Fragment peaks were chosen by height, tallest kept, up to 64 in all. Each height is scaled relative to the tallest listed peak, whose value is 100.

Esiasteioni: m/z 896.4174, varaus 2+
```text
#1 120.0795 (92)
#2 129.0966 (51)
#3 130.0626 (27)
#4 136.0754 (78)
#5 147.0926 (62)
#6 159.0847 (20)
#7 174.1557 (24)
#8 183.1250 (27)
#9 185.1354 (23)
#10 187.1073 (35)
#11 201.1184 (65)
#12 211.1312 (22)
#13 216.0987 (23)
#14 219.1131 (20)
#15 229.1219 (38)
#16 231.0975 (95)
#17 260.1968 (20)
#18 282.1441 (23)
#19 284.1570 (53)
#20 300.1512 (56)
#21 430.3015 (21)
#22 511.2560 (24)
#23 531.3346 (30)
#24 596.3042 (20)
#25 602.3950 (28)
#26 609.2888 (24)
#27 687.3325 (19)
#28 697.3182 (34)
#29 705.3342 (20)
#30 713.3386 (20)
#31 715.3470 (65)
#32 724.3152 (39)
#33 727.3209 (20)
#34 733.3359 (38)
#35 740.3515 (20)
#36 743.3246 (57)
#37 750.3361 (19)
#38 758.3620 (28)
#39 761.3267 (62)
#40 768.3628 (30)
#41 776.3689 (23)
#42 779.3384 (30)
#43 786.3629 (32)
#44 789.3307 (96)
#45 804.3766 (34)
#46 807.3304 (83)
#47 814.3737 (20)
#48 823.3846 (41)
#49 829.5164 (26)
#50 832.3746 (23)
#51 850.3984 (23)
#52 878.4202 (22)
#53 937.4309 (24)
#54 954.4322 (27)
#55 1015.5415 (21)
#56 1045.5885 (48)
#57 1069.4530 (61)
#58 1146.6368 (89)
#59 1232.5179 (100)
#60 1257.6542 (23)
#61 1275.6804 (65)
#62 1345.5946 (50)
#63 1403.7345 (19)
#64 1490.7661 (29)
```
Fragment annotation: y5 (609.2888), y6 (724.3152), y7 (823.3846), y8 (954.4322), y9 (1069.4530), y10 (1232.5179), y11 (1345.5946), b2 (229.1219), b3-H2O (282.1441), imm. F (120.0795), imm. Y (136.0754)
Hits:
#1 EVAFLYDMVDEEGFK: 0.90
Molecular formula: C82H118N16O27S; Share of listed intensity explained: 23%; Cleavages seen: 8 of 14; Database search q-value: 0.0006

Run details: Peptides were generated by digestion with trypsin.